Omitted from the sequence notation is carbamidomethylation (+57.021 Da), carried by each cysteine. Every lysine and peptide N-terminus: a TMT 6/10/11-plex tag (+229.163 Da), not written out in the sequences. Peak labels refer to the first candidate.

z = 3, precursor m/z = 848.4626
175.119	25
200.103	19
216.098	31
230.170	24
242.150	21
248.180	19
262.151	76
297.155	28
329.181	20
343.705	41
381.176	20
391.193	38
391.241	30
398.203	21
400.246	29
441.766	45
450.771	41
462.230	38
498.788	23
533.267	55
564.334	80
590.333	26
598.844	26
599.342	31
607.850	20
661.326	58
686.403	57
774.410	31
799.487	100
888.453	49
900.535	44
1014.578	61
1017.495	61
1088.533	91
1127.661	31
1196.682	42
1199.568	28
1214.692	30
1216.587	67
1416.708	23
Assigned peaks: 175.119: y1, 262.151: y2, 391.193: y3, 462.230: y4, 533.267: y5, 661.326: y6, 774.410: y7, 888.453: y8, 1017.495: y9, 1088.533: y10, 1216.587: y11, 1416.708: y13, 686.403: b4, 799.487: b5, 900.535: b6, 1014.578: b7, 1127.661: b8, 1214.692: b9, 1199.568: y11-NH3, 1196.682: b9-H2O, 200.103: int QA, 216.098: int NT, 242.150: int IQ, 329.181: int NTI, 230.170: tag ion
Peptide call: LQNTITNLSIQAENLQAAESR
Posterior probability: 0.99
Alternative assignments: none in contention
PTMs: only the fixed ones
Chemical formula: C104[13C]4H184N31[15N]O38
Calculated mass: 2542.3554 Da
Intensity explained: 70%
Bonds covered: 17 of 20
Source protein: Flagellin (DQK91_02060, A0A6P1ZLN9)
Protein's organism: Oceanidesulfovibrio marinus
Residues the ladder does not order: L1-T4

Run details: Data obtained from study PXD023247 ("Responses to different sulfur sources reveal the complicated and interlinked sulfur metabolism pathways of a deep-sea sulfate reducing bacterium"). Sample source (organism): Oceanidesulfovibrio marinus. Recorded for this sample: run type: fraction series; strain: CS1; material: cells. The peptides result from digestion with trypsin. The spectra come from Q Exactive Plus, and fragmentation was by HCD.